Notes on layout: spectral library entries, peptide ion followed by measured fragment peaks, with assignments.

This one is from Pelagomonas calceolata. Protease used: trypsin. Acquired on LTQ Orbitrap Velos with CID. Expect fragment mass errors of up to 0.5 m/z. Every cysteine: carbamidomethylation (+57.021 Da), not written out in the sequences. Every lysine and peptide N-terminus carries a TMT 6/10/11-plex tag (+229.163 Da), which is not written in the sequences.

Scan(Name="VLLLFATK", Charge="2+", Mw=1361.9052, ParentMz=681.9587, peakList=[
    (229.25,2),
    (230.18,27),
    (231.26,2),
    (295.26,1),
    (301.29,17,"a1"),
    (302.24,3),
    (328.29,4),
    (329.26,32,"b1"),
    (330.25,5),
    (376.33,17,"y1"),
    (377.43,2,"y1 iso1"),
    (398.62,1),
    (414.54,5,"a2"),
    (433.53,2),
    (441.43,5),
    (442.39,54,"b2"),
    (443.37,9,"b2 iso1"),
    (459.60,3),
    (476.37,2),
    (477.39,27,"y2"),
    (478.54,4,"y2 iso1"),
    (501.24,1),
    (527.47,6,"a3"),
    (528.61,2),
    (530.48,1),
    (547.27,2),
    (548.46,38,"y3"),
    (549.47,9,"y3 iso1"),
    (554.50,9),
    (555.48,100,"b3"),
    (556.46,21,"b3 iso1"),
    (594.45,1),
    (595.35,1),
    (602.95,1),
    (604.50,1),
    (610.35,1),
    (625.08,1),
    (637.10,1),
    (640.54,8,"a4"),
    (641.73,4),
    (644.89,1),
    (651.18,6),
    (694.59,3),
    (695.54,56,"y4"),
    (696.51,17,"y4 iso1"),
    (787.61,4,"a5"),
    (790.56,2),
    (807.60,4),
    (808.62,45,"y5"),
    (809.56,18,"y5 iso1"),
    (810.92,1),
    (814.69,2),
    (815.66,24,"b5"),
    (816.65,8,"b5 iso1"),
    (886.69,17,"b6"),
    (887.67,8,"b6 iso1"),
    (903.76,1),
    (920.74,2),
    (921.70,33,"y6"),
    (922.66,11,"y6 iso1"),
    (923.74,1),
    (943.86,1),
    (961.03,2),
    (970.08,1),
    (987.81,6,"b7"),
    (988.72,3,"b7 iso1"),
    (1005.78,1),
    (1033.92,1),
    (1034.77,30,"y7"),
    (1035.81,14,"y7 iso1"),
    (1036.99,1),
    (1133.88,5),
    (1134.87,4),
    (1187.94,1),
    (1188.81,1),
    (1203.80,1),
    (1204.90,11),
    (1205.88,20),
    (1206.90,13),
    (1207.87,8),
    (1208.94,8),
    (1210.09,4)
])
Confidence: 0.99

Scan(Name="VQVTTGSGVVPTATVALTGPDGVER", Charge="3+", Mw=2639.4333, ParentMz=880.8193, peakList=[
    (353.14,7),
    (376.26,2),
    (452.22,3),
    (457.24,3,"b2"),
    (460.21,5,"y4"),
    (470.13,3),
    (471.47,4),
    (480.61,2),
    (523.29,2),
    (528.14,2),
    (529.99,9,"b9²⁺"),
    (541.29,6),
    (542.29,3),
    (556.39,4,"b3"),
    (579.26,6),
    (580.17,4),
    (628.30,1),
    (640.38,2),
    (654.40,4,"y6-H2O"),
    (657.52,3,"b4"),
    (672.34,45,"y6"),
    (673.35,10,"y6 iso1"),
    (674.44,2),
    (695.99,2),
    (705.10,13,"b13-H2O²⁺"),
    (711.33,4,"y7-H2O"),
    (714.45,5),
    (729.38,100,"y7"),
    (730.35,32,"y7 iso1"),
    (731.37,4),
    (733.39,4),
    (734.01,4),
    (737.45,5),
    (743.01,14),
    (746.54,2),
    (755.50,13,"b14-H2O²⁺"),
    (756.27,5),
    (758.46,2,"b5"),
    (764.64,7,"b14²⁺"),
    (782.77,3),
    (792.27,7),
    (796.08,3),
    (797.23,2),
    (798.39,2),
    (800.07,2),
    (800.94,2),
    (805.26,73,"b15-H2O²⁺"),
    (806.39,5),
    (812.67,2),
    (814.37,9,"b15²⁺"),
    (816.50,2),
    (818.64,2),
    (828.25,2),
    (830.43,24,"y8"),
    (831.47,9,"y8 iso1"),
    (840.80,5),
    (847.65,2),
    (849.49,31,"b16²⁺"),
    (850.24,23),
    (906.42,42,"b17²⁺"),
    (925.47,3,"y9-H2O"),
    (933.74,3),
    (934.55,6),
    (935.41,3),
    (943.50,13,"y9"),
    (944.54,7,"y9 iso1"),
    (946.76,2),
    (947.44,2),
    (948.05,7),
    (954.72,3),
    (956.27,10),
    (956.94,83,"b18²⁺"),
    (957.86,14),
    (959.54,5,"b8"),
    (960.67,2,"b8 iso1"),
    (975.86,9),
    (976.68,37),
    (985.09,2,"b19²⁺"),
    (996.53,5,"y10-H2O"),
    (1011.40,2),
    (1014.54,18,"y10"),
    (1015.53,10,"y10 iso1"),
    (1016.90,3),
    (1049.85,2),
    (1057.77,1),
    (1058.64,19,"b9"),
    (1059.69,8,"b9 iso1"),
    (1064.54,2),
    (1113.57,2,"y11"),
    (1156.65,2),
    (1157.71,55,"b10"),
    (1158.73,27,"b10 iso1"),
    (1159.65,8),
    (1169.54,4),
    (1214.67,3,"y12"),
    (1426.85,2,"b13"),
    (1465.74,3,"y15-H2O"),
    (1466.85,4),
    (1483.76,7,"y15"),
    (1484.85,5,"y15 iso1")
])
Confidence: 0.99